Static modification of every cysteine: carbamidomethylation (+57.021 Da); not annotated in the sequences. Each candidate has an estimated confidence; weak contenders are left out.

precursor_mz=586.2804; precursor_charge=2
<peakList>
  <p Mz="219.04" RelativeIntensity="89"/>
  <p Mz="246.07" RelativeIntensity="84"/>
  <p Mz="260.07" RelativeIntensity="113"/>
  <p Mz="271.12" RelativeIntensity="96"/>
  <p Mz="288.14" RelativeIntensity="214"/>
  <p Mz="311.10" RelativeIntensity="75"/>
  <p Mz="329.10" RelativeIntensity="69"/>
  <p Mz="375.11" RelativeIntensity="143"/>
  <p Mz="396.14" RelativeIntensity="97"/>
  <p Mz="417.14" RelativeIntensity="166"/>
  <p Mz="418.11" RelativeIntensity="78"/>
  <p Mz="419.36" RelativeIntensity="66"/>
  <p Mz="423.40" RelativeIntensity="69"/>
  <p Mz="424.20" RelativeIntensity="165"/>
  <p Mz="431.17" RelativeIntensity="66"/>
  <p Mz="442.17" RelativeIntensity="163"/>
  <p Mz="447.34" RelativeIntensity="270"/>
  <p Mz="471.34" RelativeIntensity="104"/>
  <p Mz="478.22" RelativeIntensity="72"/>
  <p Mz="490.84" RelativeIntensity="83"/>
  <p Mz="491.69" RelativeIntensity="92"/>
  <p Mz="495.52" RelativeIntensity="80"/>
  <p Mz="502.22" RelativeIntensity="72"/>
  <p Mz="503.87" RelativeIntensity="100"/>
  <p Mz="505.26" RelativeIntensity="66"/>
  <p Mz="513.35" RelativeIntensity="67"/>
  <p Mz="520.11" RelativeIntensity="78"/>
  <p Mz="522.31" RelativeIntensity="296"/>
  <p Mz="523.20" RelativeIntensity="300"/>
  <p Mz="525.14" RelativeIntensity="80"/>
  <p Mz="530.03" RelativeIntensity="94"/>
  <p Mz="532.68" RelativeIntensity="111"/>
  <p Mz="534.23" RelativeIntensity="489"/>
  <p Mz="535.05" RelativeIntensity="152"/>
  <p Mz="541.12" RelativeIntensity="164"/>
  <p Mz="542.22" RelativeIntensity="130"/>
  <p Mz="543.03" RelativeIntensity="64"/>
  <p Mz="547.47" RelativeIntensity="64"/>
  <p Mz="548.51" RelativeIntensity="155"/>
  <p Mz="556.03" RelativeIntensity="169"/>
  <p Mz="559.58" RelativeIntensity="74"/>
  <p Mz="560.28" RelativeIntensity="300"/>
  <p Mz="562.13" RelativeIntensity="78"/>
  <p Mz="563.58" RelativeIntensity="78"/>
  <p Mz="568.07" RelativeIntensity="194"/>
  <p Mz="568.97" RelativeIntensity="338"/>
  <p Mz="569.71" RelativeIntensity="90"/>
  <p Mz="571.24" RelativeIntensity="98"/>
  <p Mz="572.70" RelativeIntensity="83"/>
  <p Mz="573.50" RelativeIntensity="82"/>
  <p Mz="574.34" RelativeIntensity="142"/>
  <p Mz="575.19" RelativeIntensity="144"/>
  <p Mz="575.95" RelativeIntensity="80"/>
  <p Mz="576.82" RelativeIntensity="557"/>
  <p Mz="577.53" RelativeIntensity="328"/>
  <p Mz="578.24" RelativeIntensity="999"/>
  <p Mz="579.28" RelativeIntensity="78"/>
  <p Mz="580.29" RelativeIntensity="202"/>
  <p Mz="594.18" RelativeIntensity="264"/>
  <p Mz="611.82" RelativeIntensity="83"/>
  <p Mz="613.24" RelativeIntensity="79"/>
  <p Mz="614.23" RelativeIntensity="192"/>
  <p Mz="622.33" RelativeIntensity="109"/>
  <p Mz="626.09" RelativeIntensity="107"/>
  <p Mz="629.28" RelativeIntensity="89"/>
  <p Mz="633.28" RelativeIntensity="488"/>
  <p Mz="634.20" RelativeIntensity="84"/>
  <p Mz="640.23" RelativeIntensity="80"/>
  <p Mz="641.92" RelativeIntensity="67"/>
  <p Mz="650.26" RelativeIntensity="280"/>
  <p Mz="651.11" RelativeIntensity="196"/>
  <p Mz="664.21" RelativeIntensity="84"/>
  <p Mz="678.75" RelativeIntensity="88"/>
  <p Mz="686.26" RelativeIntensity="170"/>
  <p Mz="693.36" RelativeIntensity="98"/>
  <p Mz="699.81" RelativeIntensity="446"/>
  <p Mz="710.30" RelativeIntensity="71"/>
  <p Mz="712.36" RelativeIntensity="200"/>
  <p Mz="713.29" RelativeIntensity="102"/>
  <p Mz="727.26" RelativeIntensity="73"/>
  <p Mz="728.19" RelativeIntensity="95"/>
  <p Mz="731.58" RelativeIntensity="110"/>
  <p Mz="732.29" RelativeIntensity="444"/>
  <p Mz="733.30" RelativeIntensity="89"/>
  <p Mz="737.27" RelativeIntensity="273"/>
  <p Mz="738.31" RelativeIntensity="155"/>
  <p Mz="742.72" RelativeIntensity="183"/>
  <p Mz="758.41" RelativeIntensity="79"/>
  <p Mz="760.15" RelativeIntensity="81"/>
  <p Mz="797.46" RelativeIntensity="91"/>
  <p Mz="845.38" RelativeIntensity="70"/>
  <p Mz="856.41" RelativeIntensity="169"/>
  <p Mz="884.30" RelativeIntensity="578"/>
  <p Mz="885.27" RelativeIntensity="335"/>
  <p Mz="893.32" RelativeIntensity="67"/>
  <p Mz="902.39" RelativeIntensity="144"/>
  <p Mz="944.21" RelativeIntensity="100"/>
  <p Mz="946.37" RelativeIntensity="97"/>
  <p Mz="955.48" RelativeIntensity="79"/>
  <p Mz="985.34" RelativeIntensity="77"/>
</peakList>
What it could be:
#1 WTFSGAFEAR, 99%
Monoisotopic mass: 1170.5458 Da | Mass error: +0.4 ppm | Share of listed intensity explained: 28% | Measured neutral mass: 1170.546 Da
Assignments:
578.24 → precursor-NH3++
884.30 → y(8)
576.82 → precursor-H2O++
885.27 → y(8) iso1
522.31 → y(4) or b(4)
650.26 → y(6) or b(6)
737.27 → y(7)
288.14 → b(2)
417.14 → b(3)-H2O
738.31 → y(7) iso1
375.11 → y(3)
260.07 → a(2)
797.46 → b(7)
246.07 → y(2)
985.34 → y(9)

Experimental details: Protein digestion was performed with trypsin. Ion dissociation was performed by CID. Fragment m/z values are accurate only to about 0.5.